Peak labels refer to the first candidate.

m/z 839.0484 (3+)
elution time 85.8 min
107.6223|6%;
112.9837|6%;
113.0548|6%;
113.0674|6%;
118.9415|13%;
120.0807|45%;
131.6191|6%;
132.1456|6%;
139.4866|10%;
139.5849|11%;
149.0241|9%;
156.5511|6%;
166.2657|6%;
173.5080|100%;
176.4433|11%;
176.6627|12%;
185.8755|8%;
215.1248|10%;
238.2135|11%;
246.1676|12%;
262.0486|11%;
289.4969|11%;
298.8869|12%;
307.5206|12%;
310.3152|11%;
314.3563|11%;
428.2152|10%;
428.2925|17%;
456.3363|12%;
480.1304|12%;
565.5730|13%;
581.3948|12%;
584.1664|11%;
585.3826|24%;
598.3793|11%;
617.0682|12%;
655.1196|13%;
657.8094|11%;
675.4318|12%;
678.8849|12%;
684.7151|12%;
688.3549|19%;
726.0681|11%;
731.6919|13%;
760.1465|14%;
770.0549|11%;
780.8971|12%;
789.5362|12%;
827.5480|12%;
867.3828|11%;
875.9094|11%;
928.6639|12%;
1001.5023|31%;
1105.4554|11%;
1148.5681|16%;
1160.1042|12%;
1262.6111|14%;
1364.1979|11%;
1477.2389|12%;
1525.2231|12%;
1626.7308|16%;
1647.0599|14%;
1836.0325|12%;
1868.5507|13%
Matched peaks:
ion	m/z
b2	456.3363
b3	585.3826
b7	1001.5023
b8	1148.5681
b9	1262.6111
imm F	120.0807
Top candidate: (+229.16)-LLEDGEDFNLGDALDSSNSM(+15.99)Q (70%); anything else (30%)
Measured neutral mass: 2514.123 Da

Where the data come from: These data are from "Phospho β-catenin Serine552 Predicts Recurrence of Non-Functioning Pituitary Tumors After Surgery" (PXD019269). The sample is from Homo sapiens. The sample: material: pituitary tumour tissue; clinical group: non-functioning pituitary tumour; extract: TiO2 phosphopeptide enrichment; tmt channels: non-invasive/non-recurrent (126), invasive (127, 129), recurrent (130); fraction: bRPLC fraction 12. Digestion of the proteins employed trypsin. Instrument = LTQ Orbitrap; fragmentation = HCD.